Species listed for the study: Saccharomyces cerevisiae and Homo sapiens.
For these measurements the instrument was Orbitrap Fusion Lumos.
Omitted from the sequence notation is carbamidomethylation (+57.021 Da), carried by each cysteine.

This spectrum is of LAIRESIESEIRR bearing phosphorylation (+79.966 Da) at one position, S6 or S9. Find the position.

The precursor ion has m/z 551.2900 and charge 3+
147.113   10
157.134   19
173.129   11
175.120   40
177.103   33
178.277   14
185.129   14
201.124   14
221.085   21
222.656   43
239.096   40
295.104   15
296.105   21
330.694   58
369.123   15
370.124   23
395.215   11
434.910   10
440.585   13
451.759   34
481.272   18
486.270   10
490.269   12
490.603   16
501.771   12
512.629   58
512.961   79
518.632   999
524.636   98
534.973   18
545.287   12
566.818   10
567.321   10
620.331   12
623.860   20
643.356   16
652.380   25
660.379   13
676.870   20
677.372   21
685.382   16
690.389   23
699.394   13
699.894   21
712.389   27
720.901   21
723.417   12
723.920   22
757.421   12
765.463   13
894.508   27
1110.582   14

site: S6 | peptide: LAIRES[Phospho]IESEIRR. The signal assigned to y5++ at 330.694, y7++ at 451.759 and y5 at 660.379 is compatible with S6 and not with S9.

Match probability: 99%
Fragment matches: 175.12 y1 | 222.66 y3++ | 660.38 y5 | 330.69 y5++ | 395.22 y6++ | 451.76 y7++ | 185.13 b2 | 643.36 y5-NH3 | 486.27 y8-H3PO4++ | 685.38 y11-H3PO4++ | 720.90 y12-H3PO4++ | 652.38 b6-H3PO4 | 765.46 b7-H3PO4 | 894.51 b8-H3PO4 | 1110.58 b10-H3PO4 | 690.39 b12-H3PO4++ | 157.13 a2 | 518.63 p-H3PO4+++ | 545.29 p-H2O+++